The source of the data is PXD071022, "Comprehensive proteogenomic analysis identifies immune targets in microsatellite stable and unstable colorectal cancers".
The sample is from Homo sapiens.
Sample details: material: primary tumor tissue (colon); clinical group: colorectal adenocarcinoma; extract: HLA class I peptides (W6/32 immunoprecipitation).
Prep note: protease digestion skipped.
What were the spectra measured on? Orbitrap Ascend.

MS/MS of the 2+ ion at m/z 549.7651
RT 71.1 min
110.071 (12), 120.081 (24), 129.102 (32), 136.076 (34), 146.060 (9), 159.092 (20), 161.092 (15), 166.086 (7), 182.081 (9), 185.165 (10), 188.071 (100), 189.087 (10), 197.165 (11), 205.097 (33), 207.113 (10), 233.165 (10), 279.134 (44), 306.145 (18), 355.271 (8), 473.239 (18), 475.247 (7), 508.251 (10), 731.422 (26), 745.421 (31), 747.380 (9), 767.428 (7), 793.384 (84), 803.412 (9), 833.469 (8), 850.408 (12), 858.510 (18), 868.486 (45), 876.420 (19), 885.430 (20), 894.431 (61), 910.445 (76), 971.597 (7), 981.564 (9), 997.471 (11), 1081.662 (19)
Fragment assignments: 205.10: y1 +W; 306.15: y2 +T; 747.38: y6; 910.45: y7 +Y; 997.47: y8 +S; 189.09: b2 +TS; 508.25: b4 +YR; 793.38: b7 +IGD; 894.43: b8 +T; 876.42: b8-H2O; 161.09: a2; 136.08: immonium Y; 159.09: immonium W
Likeliest peptide: TSYRIGDTW (prob. 99%)
Mods: none | Matched intensity: 43% | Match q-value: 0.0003 | Protein: Fibronectin (FN1, P02751) | Residues: 238-246 | Taxon: Homo sapiens | Measured neutral mass: 1097.516 Da | Residues the ladder does not order: I5-D7